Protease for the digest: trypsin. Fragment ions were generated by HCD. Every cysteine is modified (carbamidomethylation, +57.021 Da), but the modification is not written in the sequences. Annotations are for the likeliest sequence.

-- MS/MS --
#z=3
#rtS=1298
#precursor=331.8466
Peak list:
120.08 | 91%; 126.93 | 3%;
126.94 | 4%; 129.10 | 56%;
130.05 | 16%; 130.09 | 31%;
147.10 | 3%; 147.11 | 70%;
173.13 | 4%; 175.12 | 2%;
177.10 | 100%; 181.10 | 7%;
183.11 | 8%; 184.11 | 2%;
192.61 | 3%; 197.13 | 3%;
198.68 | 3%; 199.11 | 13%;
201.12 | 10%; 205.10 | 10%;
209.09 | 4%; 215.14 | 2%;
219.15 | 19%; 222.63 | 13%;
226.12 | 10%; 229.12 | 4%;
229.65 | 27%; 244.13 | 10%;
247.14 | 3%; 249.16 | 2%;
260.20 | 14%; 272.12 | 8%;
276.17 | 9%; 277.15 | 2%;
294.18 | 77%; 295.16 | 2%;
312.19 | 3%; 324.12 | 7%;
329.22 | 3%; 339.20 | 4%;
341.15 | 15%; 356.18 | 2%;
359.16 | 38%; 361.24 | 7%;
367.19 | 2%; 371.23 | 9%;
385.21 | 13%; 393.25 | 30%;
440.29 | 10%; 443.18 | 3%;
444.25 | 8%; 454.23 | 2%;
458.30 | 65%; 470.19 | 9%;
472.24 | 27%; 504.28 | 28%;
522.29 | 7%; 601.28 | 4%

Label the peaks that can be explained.
| m/z | ion |
|---|---|
| 147.11 | y1+ +K |
| 294.18 | y2+ +F |
| 393.25 | y3+ +V |
| 197.13 | y3++ |
| 522.29 | y4+ +E |
| 244.13 | b2+ +DK |
| 359.16 | b3+ +D |
| 472.24 | b4+ +L |
| 601.28 | b5+ +E |
| 129.10 | y1-H2O+ |
| 130.09 | y1-NH3+ |
| 276.17 | y2-H2O+ |
| 277.15 | y2-NH3+ |
| 504.28 | y4-H2O+ |
| 367.19 | y6-NH3++ |
| 226.12 | b2-H2O+ |
| 341.15 | b3-H2O+ |
| 454.23 | b4-H2O+ |
| 444.25 | a4+ |
| 201.12 | int. DL-CO |
| 219.15 | int. VF-CO |
| 229.12 | int. DL |
| 247.14 | int. VF |
| 120.08 | Imm-F |

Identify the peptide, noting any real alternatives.
DKDLEVFK
Assignment confidence: near certain, 99%

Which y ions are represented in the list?
y1, y2, y3 and y4.

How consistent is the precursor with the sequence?
Error +0.1 ppm vs. calculated m/z 331.8466.

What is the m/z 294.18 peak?
m/z 294.18 corresponds to y2+, i.e. the last 2 residues (FK), charge 1+.